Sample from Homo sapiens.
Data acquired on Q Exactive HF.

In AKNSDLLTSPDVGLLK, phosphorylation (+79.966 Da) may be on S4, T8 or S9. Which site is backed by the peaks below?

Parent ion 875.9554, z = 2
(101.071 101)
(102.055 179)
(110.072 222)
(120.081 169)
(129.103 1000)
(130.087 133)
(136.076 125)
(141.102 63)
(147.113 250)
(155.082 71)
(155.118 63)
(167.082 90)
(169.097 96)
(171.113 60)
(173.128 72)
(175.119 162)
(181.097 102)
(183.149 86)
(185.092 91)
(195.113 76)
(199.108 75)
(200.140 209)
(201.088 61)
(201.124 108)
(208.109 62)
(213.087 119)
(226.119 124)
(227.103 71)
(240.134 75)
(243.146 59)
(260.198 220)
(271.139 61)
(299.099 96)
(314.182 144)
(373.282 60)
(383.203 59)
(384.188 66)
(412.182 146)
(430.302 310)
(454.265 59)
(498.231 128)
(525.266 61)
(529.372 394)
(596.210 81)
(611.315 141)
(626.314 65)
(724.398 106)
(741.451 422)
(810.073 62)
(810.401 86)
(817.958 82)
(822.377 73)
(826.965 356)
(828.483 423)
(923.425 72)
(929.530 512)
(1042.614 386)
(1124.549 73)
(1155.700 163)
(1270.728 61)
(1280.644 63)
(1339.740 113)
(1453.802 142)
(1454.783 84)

S4 carries the modification: AKNS[+79.9663]DLLTSPDVGLLK. There is a fit between y9 at 929.530, y10 at 1042.614 and y11 at 1155.700 and S4, and none between y9 at 929.530, y10 at 1042.614 and y11 at 1155.700 and T8. Putting the modification on S4 matches y8 at 828.483, y9 at 929.530 and y10 at 1042.614; putting it on S9 does not.

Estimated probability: 99%
Annotated peaks: 147.113 y1, 260.198 y2, 373.282 y3, 430.302 y4, 529.372 y5, 741.451 y7, 828.483 y8, 929.530 y9, 1042.614 y10, 1155.700 y11, 1270.728 y12, 200.140 b2, 314.182 b3, 596.210 b5, 822.377 b7, 923.425 b8, 129.103 y1-H2O, 130.087 y1-NH3, 1339.740 y13-H3PO4, 1453.802 y14-H3PO4, 383.203 b4-H3PO4, 498.231 b5-H3PO4, 611.315 b6-H3PO4, 724.398 b7-H3PO4, 1280.644 b13-H3PO4, 826.965 parent-H3PO4++, 167.082 int. SP-H2O, 171.113 int. GL, 185.092 int. SP, 213.087 int. PD, 243.146 int. KN, 1454.783 y14-H3PO4 13C